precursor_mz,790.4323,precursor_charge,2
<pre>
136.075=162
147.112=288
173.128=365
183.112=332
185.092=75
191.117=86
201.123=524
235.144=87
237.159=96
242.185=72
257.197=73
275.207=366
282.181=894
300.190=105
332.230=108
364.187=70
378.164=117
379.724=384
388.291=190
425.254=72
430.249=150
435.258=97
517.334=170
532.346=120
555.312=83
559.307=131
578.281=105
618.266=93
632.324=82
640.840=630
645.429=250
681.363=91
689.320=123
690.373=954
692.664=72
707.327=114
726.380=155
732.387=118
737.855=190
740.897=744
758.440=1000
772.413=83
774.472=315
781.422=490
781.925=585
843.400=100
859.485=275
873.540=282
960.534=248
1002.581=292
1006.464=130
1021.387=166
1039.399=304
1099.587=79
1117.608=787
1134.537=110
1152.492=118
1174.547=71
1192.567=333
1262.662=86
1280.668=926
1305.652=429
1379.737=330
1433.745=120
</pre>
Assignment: VTVYDEVEKEIKK [secure]
Mods: none
Precursor error: -0.3 ppm
Matched intensity: 73%
Cleavages seen: 12 of 12
Measured neutral mass: 1578.850 Da
Order not fixed by the main ion series: none
Annotated peaks: 136.08 (Y immonium); 147.11 (y_1+); 173.13 (a_2+); 183.11 (b_2-H2O+); 201.12 (b_2+); 242.19 (int(IK)); 257.20 (y_2-H2O+); 275.21 (y_2+); 282.18 (b_3-H2O+); 300.19 (b_3+); 364.19 (int(TVY)); 378.16 (int(VYD)); 388.29 (y_3+); 517.33 (y_4+); 559.31 (y_9++); 578.28 (b_5+); 632.32 (y_10-NH3++); 640.84 (y_10++); 645.43 (y_5+); 681.36 (y_11-H2O++); 689.32 (b_6-H2O+); 690.37 (y_11++); 707.33 (b_6+); 732.39 (y_12-NH3++); 740.90 (y_12++); 774.47 (y_6+); 781.42 (precursor-H2O++); 781.93 (precursor-NH3++); 873.54 (y_7+); 1002.58 (y_8+); 1099.59 (y_9-H2O+); 1117.61 (y_9+); 1174.55 (b_10-H2O+); 1192.57 (b_10+); 1262.66 (y_10-H2O+); 1280.67 (y_10+); 1305.65 (b_11+); 1379.74 (y_11+); 1433.75 (b_12+)

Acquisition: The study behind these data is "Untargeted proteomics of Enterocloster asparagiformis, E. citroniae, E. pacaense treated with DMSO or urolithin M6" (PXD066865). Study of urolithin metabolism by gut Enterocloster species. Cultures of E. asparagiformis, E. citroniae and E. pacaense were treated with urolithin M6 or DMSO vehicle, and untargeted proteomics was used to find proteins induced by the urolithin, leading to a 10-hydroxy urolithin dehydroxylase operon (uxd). Protease used: trypsin. Mass spectrometer used: Orbitrap Fusion.